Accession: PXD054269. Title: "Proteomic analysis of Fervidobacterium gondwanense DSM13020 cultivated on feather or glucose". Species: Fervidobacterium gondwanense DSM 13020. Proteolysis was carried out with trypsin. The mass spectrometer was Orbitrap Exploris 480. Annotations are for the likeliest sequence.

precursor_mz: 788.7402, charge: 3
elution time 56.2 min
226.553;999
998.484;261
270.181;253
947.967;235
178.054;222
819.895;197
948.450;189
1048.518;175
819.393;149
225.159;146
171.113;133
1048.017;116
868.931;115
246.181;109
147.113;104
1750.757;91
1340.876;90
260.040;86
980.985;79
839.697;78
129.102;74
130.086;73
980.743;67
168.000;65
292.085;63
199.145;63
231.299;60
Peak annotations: 147.11 (y1 +K), 246.18 (y2 +V), 819.39 (y15^2), 868.93 (y16^2 +V), 947.97 (y18^2 +GT), 998.48 (y19^2 +T), 1048.02 (y20^2 +V), 171.11 (b2 +IG), 270.18 (b3 +V), 129.10 (y1-18), 130.09 (y1-17), 819.90 (y15^2+i), 1048.52 (y20^2+i)
Likeliest peptide: IGVVTGTVSQGEDEYRGAEAVVK
Estimated confidence: 90%
Modifications: none | Chemical formula: C101H166N28O37 | Precursor mass error: +0.8 ppm | Intensity explained: 46% | Source protein: DUF3798 domain-containing protein (SAMN02745226_01201, A0A1M7SS42) | Location: 25-47 | Taxon: Fervidobacterium gondwanense | Observed mass: 2363.199 Da | Residues whose order the peaks leave open: I1-G2, G6-T7, S9-V21